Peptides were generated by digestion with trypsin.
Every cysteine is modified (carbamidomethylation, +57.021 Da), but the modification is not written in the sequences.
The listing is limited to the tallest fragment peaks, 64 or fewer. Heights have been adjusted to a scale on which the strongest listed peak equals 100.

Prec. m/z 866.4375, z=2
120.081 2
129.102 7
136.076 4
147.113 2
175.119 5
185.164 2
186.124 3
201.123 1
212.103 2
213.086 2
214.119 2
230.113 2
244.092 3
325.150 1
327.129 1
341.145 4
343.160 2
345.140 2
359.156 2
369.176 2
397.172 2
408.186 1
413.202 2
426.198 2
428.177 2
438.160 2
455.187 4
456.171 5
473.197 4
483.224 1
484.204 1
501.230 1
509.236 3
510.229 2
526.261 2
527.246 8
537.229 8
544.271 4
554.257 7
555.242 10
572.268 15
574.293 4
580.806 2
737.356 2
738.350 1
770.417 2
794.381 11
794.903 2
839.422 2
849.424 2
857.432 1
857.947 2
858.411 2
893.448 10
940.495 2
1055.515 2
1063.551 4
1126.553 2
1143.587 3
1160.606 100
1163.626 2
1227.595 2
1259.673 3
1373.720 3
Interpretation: AGTENVPGIVGYGAAAER [99%]
Modifications: none
Chemical formula: C74H118N22O26
Calculated mass: 1730.8588 Da
Bond coverage: 10 of 17
Residues whose order the peaks leave open: A1-T3, G8-I9, G13-E17
Peak labels:
120.081 2 n/a
129.102 7 n/a
136.076 4 Y immonium
147.113 2 n/a
175.119 5 y1
185.164 2 n/a
186.124 3 NV-CO internal
201.123 1 n/a
212.103 2 b3-H2O
213.086 2 n/a
214.119 2 NV internal
230.113 2 b3
244.092 3 EN internal
325.150 1 ENV-H2O internal
327.129 1 TEN-H2O internal
341.145 4 b4-H2O
343.160 2 ENV internal
345.140 2 TEN internal
359.156 2 b4
369.176 2 n/a
397.172 2 n/a
408.186 1 n/a
413.202 2 n/a
426.198 2 n/a
428.177 2 n/a
438.160 2 n/a
455.187 4 b5-H2O
456.171 5 b5-NH3
473.197 4 b5
483.224 1 n/a
484.204 1 n/a
501.230 1 n/a
509.236 3 n/a
510.229 2 n/a
526.261 2 n/a
527.246 8 n/a
537.229 8 n/a
544.271 4 a6
554.257 7 b6-H2O
555.242 10 b6-NH3
572.268 15 b6
574.293 4 y6
580.806 2 y12++
737.356 2 y7
738.350 1 n/a
770.417 2 n/a
794.381 11 y8
794.903 2 n/a
839.422 2 b9
849.424 2 n/a
857.432 1 precursor-H2O++
857.947 2 n/a
858.411 2 n/a
893.448 10 y9
940.495 2 n/a
1055.515 2 n/a
1063.551 4 y11
1126.553 2 n/a
1143.587 3 y12-NH3
1160.606 100 y12
1163.626 2 n/a
1227.595 2 n/a
1259.673 3 y13
1373.720 3 y14